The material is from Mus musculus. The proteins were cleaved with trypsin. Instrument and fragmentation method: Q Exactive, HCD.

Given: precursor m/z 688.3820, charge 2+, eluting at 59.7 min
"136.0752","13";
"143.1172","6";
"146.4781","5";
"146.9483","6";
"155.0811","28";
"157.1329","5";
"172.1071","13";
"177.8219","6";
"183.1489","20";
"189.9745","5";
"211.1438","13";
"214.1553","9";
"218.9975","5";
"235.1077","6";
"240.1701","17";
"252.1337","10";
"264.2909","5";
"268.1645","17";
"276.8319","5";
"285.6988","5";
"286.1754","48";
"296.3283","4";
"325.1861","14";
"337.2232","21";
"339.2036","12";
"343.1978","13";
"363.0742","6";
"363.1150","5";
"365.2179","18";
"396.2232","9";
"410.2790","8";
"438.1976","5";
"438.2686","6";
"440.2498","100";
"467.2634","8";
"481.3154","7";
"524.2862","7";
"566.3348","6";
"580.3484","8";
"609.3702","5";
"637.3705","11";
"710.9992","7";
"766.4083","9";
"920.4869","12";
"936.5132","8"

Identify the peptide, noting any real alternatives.
GLPGIAGALGEPGPLG
Est. probability: 98%
Close rivals: none

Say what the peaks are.
  143.12 a2
  155.08 internal PG
  183.15 internal LP-CO
  211.14 internal LP
  240.17 a3
  252.13 internal PGP
  268.16 b3
  286.18 y3
  325.19 b4
  339.20 internal PGIA
  343.20 y4
  365.22 internal PGPL
  396.22 internal PGIAG
  438.27 b5
  440.25 y5
  467.26 internal PGIAGA
  566.33 b7
  609.37 a8
  637.37 b8
  920.49 y11-H2O
  936.51 b11

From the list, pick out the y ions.
y3, y4 and y5.

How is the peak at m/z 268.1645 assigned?
That peak, m/z 268.1645, is b3: the first 3 residues (GLP), charge 1+.

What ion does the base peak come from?
Identity of m/z 440.2498: y5 - the last 5 residues (PGPLG), charge 1+.

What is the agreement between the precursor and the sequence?
By calculation the m/z is 688.3826, which means an error of -0.9 ppm.